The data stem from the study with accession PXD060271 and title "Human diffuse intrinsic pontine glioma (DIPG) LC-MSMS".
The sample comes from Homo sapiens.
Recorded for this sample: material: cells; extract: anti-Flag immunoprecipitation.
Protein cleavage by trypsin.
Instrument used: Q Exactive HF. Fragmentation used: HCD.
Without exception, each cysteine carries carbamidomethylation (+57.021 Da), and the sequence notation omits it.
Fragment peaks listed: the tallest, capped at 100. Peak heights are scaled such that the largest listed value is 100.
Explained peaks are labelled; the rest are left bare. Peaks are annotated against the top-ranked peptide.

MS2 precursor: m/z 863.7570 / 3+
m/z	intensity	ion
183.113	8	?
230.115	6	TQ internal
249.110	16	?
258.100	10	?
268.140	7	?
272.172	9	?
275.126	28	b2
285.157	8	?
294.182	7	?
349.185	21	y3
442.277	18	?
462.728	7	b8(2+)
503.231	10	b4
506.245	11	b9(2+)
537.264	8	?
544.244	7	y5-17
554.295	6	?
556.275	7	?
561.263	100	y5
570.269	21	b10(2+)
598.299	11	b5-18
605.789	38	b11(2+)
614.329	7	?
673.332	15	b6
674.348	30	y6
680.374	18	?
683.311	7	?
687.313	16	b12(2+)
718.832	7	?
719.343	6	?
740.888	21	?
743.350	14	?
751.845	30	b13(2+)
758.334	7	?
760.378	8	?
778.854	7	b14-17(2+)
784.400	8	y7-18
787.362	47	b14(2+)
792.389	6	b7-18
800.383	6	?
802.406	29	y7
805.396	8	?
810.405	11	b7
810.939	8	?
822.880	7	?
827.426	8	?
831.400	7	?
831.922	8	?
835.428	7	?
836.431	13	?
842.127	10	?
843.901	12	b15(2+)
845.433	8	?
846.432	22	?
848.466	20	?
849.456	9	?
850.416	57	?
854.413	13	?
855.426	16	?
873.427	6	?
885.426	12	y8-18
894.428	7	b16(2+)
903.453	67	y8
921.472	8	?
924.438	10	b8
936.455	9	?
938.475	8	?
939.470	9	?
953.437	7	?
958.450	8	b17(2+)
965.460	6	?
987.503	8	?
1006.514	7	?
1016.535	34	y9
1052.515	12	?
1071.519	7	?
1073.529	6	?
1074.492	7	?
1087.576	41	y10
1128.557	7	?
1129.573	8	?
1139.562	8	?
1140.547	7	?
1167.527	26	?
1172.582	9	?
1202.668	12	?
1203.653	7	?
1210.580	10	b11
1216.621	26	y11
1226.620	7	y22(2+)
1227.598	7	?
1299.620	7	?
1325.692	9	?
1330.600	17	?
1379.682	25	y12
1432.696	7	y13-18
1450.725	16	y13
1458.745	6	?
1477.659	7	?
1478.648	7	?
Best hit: HHLDLGHNSQAYEALTQIPDSSR - very strong
Mass error: +4.8 ppm
Matched intensity: 53%
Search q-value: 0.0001
Source protein: Nuclear pore complex protein Nup160 (NUP160, Q12769)
Location: 1007-1029
Precursor neutral mass: 2588.249 Da
Residues whose order the peaks leave open: L3-D4, L5-G6, P19-D20, S21-R23